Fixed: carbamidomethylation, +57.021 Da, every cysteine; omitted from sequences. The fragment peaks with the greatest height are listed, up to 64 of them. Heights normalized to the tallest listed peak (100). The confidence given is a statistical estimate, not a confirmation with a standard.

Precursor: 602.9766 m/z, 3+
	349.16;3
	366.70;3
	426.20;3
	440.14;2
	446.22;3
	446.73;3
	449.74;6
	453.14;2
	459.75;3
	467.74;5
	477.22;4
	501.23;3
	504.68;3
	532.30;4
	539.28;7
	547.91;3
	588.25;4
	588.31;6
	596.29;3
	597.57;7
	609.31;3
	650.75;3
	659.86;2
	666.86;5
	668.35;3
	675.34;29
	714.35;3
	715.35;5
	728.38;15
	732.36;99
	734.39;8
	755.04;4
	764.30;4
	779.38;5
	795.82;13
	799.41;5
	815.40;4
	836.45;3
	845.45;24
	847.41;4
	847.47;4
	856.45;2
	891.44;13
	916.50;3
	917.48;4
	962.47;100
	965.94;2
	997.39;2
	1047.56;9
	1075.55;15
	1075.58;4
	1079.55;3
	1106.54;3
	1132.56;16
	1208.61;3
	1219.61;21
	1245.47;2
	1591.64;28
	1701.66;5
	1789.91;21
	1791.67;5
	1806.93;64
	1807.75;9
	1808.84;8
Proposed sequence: IGHGYK(lac)YAIGSLNEGR
Est. probability: 0.90
Chemical formula: C80H123N23O25; Bonds covered: 8 of 15; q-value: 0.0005; From protein: Short/branched chain specific acyl-CoA dehydrogenase, mitochondrial (Acadsb, Q9DBL1); Protein's organism: Mus musculus; Measured neutral mass: 1805.908 Da; Order taken from the database: G2-K6, N13-R16
Peak annotations:
ion	m/z
b7^2	446.22
y9-H2O^2	449.74
y5	588.31
b12^2	666.86
y6	675.34
y7-H2O	714.35
b13-NH3^2	715.35
b6	728.38
y7	732.36
b14-H2O^2	779.38
y8	845.45
y15^2	847.41
b7	891.44
y9	916.50
b8	962.47
a9	1047.56
b9	1075.55
y10	1079.55
b11	1219.61
p	1806.93

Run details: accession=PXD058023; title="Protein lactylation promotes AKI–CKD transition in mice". Taxon: Mus musculus. Experimental condition: material: kidney. Digestion enzyme: trypsin. The mass spectrometer was timsTOF Pro. Fragment peaks have been charge-reduced to 1+ wherever their charge could be determined.